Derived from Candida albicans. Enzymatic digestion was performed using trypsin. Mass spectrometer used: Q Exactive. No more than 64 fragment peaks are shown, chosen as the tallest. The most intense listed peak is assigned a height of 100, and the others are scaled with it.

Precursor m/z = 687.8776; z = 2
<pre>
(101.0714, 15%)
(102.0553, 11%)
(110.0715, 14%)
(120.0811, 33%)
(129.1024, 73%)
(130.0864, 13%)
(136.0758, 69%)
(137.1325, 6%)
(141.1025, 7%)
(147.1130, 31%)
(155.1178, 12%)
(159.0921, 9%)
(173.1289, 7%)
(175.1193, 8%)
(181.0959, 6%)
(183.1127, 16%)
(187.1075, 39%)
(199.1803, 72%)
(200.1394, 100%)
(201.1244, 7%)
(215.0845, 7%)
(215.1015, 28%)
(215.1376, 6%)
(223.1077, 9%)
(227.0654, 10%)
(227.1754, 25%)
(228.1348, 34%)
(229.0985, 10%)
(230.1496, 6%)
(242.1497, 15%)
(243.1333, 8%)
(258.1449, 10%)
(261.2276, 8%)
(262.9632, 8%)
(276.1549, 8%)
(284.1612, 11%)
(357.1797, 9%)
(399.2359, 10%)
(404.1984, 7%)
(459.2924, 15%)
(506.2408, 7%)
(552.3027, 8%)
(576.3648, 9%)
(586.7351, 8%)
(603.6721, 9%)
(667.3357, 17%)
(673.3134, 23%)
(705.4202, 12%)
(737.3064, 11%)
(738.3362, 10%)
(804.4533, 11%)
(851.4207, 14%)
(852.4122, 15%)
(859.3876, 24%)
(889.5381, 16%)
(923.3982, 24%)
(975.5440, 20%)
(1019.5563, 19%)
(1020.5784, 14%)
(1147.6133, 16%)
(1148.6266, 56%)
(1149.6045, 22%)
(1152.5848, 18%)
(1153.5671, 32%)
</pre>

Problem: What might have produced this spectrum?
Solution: {"NIEEALETSLKK": "99%"}

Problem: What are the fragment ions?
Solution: 102.0553 -> immonium E; 129.1024 -> y1-H2O; 130.0864 -> y1-NH3; 147.1130 -> y1; 200.1394 -> a2; 228.1348 -> b2; 357.1797 -> b3; 576.3648 -> y5; 705.4202 -> y6; 889.5381 -> y8; 1147.6133 -> y10

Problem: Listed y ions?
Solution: y1, y5, y6, y8 and y10.